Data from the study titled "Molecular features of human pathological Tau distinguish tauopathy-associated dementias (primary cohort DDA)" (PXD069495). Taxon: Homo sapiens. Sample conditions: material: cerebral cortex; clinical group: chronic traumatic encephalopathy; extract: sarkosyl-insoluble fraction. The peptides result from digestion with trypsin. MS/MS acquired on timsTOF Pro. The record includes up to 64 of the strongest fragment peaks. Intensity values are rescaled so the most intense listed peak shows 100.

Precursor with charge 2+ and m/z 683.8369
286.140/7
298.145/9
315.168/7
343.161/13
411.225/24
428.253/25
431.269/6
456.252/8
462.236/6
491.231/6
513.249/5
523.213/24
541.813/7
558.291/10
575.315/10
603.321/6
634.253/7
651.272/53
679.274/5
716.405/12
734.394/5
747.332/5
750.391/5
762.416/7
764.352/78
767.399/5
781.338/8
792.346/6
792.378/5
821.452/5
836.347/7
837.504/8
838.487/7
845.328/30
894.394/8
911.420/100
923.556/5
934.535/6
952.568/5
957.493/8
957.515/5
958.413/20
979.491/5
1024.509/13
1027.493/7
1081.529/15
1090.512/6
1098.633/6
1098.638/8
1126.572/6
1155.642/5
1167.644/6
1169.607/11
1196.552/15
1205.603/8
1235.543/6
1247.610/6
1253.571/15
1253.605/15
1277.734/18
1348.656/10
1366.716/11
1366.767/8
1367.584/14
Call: LGDGLFLQC(pam)C(pam)R
Chance of being right: 99%
Could also be: -
PTMs: propionamide on C9 and propionamide on C10; Molecular formula: C58H95N17O17S2; Error: +4.3 ppm; Explained intensity: 53%; Cleavages seen: 8 of 10; Source protein: Isocitrate dehydrogenase [NAD] subunit gamma, mitochondrial (IDH3G, P51553); Position in protein: 227-237; Protein's organism: Homo sapiens; Neutral mass: 1365.659 Da; Order not fixed by the main ion series: C9-R11
Assigned peaks: 286.140 b3, 315.168 a4, 343.161 b4, 428.253 a5, 431.269 internal GLFL, 456.252 b5, 523.213 y3, 603.321 b6, 634.253 y4-17, 651.272 y4, 716.405 b7, 747.332 y5-17, 764.352 y5, 894.394 y6-17, 911.420 y6, 1024.509 y7, 1081.529 y8, 1196.552 y9, 1235.543 y10-18, 1253.571 y10